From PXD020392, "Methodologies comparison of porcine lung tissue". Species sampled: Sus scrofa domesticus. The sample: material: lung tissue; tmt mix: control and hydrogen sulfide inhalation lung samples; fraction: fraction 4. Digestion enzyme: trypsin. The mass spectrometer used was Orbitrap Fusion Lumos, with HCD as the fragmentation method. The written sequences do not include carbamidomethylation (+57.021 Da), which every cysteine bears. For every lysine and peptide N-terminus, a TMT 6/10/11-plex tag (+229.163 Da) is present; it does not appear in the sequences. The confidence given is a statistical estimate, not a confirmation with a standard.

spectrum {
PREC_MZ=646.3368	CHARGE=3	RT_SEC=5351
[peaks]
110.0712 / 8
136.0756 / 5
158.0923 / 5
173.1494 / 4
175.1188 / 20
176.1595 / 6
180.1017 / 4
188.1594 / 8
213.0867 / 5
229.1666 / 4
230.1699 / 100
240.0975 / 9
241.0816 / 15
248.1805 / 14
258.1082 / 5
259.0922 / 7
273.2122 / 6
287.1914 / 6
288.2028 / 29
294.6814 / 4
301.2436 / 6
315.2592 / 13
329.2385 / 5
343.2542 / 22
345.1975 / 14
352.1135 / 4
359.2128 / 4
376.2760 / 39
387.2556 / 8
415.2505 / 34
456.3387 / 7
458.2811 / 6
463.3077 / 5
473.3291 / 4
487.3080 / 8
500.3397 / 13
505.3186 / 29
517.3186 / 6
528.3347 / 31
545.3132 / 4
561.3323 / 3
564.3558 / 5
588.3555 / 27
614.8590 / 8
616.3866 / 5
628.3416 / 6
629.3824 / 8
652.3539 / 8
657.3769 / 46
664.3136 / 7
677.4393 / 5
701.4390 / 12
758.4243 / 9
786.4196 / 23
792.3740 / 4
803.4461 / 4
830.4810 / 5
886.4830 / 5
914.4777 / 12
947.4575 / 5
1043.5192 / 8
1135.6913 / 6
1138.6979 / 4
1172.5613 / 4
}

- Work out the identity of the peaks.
  tag ion 230.1699
b4 657.3769
y1 376.2760
b2 415.2505
b3 528.3347
y2 505.3186
y3-CH4SO 588.3555
b5 786.4196
a3 500.3397
y4-CH4SO 701.4390
b6 914.4777
a5 758.4243
a4 629.3824
a2 387.2556
y3 652.3539
y2-H2O 487.3080
b7 1043.5192
b1 287.1914
y5-CH4SO 830.4810
a6 886.4830
b8 1172.5613

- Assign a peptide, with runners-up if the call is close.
  GQIEEQEELM(ox)EK
ID confidence: secure
Alternative assignments: none

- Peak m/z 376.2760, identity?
  m/z 376.2760 is y1: the last residue (K), charge 1+.

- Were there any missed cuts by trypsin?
  No missed cleavages.

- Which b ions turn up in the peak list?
  b1, b2, b3, b4, b5, b6, b7 and b8.